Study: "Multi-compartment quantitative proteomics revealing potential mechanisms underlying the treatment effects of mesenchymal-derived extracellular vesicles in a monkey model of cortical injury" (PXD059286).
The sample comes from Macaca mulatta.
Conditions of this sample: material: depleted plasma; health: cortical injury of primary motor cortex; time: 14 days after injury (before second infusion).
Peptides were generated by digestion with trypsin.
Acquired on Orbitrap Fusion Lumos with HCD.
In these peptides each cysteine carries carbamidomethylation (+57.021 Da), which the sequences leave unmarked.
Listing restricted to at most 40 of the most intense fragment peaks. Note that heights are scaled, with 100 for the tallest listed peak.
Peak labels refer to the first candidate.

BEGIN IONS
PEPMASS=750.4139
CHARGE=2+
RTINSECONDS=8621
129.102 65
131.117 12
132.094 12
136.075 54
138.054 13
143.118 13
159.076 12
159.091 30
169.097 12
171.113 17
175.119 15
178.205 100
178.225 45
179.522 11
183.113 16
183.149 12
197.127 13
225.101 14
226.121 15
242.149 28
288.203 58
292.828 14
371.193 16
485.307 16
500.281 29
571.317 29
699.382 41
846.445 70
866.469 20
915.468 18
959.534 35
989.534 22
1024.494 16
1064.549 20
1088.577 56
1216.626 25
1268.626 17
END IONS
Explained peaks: 175.119 is y1; 288.203 is y2; 500.281 is y4; 571.317 is y5; 699.382 is y6; 846.445 is y7; 959.534 is y8; 1088.577 is y9; 1216.626 is y10; 171.113 is b2; 143.118 is a2; 371.193 is int(LQE)
Rank 1: LGLQELFQAPDLR
Estimated confidence: 0.99
Mass error: -0.8 ppm; Explained intensity: 40%; Backbone bonds with an ion: 10 of 12; Measured neutral mass: 1498.813 Da; Order not fixed by the main ion series: L1-G2, P10-D11